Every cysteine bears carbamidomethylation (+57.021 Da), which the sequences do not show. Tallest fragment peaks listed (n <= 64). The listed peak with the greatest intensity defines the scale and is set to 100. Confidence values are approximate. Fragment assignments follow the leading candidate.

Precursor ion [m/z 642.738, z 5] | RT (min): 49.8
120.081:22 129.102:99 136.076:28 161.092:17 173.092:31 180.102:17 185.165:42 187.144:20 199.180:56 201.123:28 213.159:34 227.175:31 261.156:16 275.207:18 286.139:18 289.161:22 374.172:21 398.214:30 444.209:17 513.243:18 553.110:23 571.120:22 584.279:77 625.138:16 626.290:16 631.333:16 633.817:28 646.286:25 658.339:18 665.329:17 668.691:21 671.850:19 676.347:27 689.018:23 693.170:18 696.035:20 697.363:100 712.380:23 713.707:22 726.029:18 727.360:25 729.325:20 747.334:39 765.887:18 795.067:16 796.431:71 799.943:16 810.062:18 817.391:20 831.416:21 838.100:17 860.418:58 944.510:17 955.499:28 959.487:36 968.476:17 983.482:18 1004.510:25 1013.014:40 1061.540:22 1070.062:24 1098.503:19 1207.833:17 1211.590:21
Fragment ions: 261.16 -> y2 +NK, 398.21 -> y3 +H, 513.24 -> y4 +D, 584.28 -> y5 +A, 697.36 -> y6 +I, 796.43 -> y7 +V, 712.38 -> y13^2, 955.50 -> y18^2, 1013.01 -> y19^2 +D, 646.29 -> b6, 747.33 -> b7 +T, 374.17 -> b7^2, 860.42 -> b8 +L, 959.49 -> b9 +V, 129.10 -> y1-H2O, 1004.51 -> y19-NH3^2, 729.33 -> b7-H2O, 286.14 -> internal LDG, 444.21 -> internal KEGE
Candidates: {"MAKEGETLVLLDGTEAKLNADTLVIADHNK": 0.90}
Modified residues: none
Molecular formula: C138H233N37O48S
Calculated mass: 3208.6649 Da
From protein: Phenylalanine--tRNA ligase beta subunit (pheT, Q8XE32)
Position in protein: 280-309
Protein's organism: Escherichia coli
Precursor neutral mass: 3208.654 Da
Residues whose order the peaks leave open: M1-E6, G13-K17, L18-L23, N29-K30

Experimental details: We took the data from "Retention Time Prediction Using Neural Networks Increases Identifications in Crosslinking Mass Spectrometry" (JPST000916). Derived from Escherichia coli. Sample details: material: Fanconi anaemia monoubiquitin ligase complex; extract: SCX fractionation; fraction: SCX 25 to 28. Protease for the digest: trypsin. The instrument in this experiment was Q Exactive.